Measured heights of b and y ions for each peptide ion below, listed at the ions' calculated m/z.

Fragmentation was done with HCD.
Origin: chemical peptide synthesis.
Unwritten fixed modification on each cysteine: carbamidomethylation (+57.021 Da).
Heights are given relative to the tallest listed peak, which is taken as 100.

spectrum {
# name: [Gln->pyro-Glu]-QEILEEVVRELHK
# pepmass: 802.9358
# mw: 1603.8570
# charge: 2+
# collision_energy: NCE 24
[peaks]
147.113: 20 y1, 284.172: 51 y2, 354.166: 12 b3, 397.256: 16 y3
467.250: 10 b4, 505.293: 7 y8²⁺, 569.814: 11 y9²⁺, 596.293: 7 b5
626.356: 12 y10²⁺, 682.399: 13 y5, 725.335: 11 b6, 729.883: 100 b12²⁺
824.404: 8 b7, 880.536: 12 y7, 1009.579: 16 y8, 1138.621: 10 y9
1208.616: 18 b10, 1321.700: 59 b11, 1458.759: 12 b12
}

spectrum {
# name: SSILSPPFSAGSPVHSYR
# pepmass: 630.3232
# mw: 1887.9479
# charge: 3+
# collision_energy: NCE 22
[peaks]
175.071: 3 b2, 288.155: 18 b3, 401.239: 10 b4, 488.271: 8 b5
652.823: 7 y12²⁺, 701.349: 100 y13²⁺, 744.865: 83 y14²⁺, 758.394: 2 y6
801.407: 38 y15²⁺, 857.949: 5 y16²⁺, 902.448: 2 y8, 1304.638: 2 y12
}

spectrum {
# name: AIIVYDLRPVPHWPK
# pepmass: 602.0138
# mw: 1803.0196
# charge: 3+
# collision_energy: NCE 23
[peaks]
185.128: 28 b2, 244.166: 3 y2, 298.213: 14 b3, 397.281: 4 b4
472.782: 1 b8²⁺, 565.335: 10 y9²⁺, 622.849: 5 y10²⁺, 664.357: 2 y5
704.380: 41 y11²⁺, 753.914: 54 y12²⁺, 810.456: 100 y13²⁺, 860.478: 3 y7
}

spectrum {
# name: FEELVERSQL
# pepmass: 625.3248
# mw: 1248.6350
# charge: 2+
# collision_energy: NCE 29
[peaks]
132.102: 3 y1, 260.160: 2 y2, 277.118: 88 b2, 347.193: 2 y3
366.206: 1 y6²⁺, 406.161: 57 b3, 452.232: 1 b7²⁺, 495.748: 1 b8²⁺
503.294: 18 y4, 519.245: 20 b4, 559.777: 2 b9²⁺, 618.313: 5 b5
632.336: 71 y5, 731.405: 92 y6, 747.356: 1 b6, 844.489: 61 y7
903.457: 7 b7, 973.531: 100 y8, 990.489: 7 b8, 1102.574: 15 y9
1118.548: 4 b9
}

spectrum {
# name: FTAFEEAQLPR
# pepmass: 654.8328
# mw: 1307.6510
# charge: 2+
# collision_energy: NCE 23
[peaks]
175.119: 3 y1, 249.123: 48 b2, 272.172: 62 y2, 320.160: 19 b3
385.256: 32 y3, 421.722: 3 y7²⁺, 467.229: 14 b4, 495.256: 10 y8²⁺
513.314: 25 y4, 530.775: 18 y9²⁺, 581.299: 11 y10²⁺, 584.352: 41 y5
596.271: 15 b5, 713.394: 67 y6, 725.314: 9 b6, 796.351: 7 b7
842.437: 97 y7, 924.410: 12 b8, 989.505: 78 y8, 1037.494: 19 b9
1060.542: 100 y9, 1161.590: 9 y10
}

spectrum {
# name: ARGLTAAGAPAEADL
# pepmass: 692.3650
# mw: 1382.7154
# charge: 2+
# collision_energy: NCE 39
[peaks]
132.102: 17 y1, 228.146: 5 b2, 247.129: 25 y2, 285.167: 2 b3
318.166: 3 y3, 321.190: 2 b7²⁺, 349.701: 6 b8²⁺, 385.219: 5 b9²⁺
398.251: 3 b4, 433.746: 5 b10²⁺, 447.209: 1 y4, 499.299: 4 b5
570.336: 9 b6, 615.298: 8 y6, 641.373: 10 b7, 698.394: 45 b8
769.432: 100 b9, 866.484: 2 b10, 937.521: 12 b11, 1066.564: 16 b12
1137.601: 2 b13, 1252.628: 6 b14
}

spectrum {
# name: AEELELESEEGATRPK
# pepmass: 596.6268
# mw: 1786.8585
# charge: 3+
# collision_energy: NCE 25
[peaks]
201.087: 34 b2, 244.166: 2 y2, 330.130: 11 b3, 443.214: 3 b4
487.749: 4 y9²⁺, 552.270: 8 y10²⁺, 572.256: 2 b5, 608.812: 17 y11²⁺
629.373: 3 y6, 673.333: 30 y12²⁺, 729.875: 35 y13²⁺, 758.416: 2 y7
794.397: 100 y14²⁺, 858.918: 8 y15²⁺, 974.490: 2 y9
}

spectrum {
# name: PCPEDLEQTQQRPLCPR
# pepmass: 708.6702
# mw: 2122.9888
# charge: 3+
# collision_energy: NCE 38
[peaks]
175.119: 6 y1, 258.091: 42 b2, 272.172: 10 y2, 432.202: 4 y3
527.782: 3 y8²⁺, 578.306: 5 y9²⁺, 642.339: 46 y5, 706.857: 13 y11²⁺
763.399: 45 y12²⁺, 820.912: 26 y13²⁺, 885.434: 21 y14²⁺, 933.960: 100 y15²⁺
1013.975: 8 y16²⁺
}

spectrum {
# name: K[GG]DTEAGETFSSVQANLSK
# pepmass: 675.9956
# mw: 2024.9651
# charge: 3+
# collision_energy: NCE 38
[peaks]
147.113: 67 y1, 234.145: 79 y2, 347.229: 43 y3, 358.172: 44 b2
459.220: 18 b3, 461.272: 58 y4, 532.309: 75 y5, 588.262: 24 b4
659.299: 59 b5, 660.367: 98 y6, 716.321: 64 b6, 759.436: 51 y7
845.364: 59 b7, 846.468: 58 y8, 933.500: 100 y9, 946.411: 44 b8
}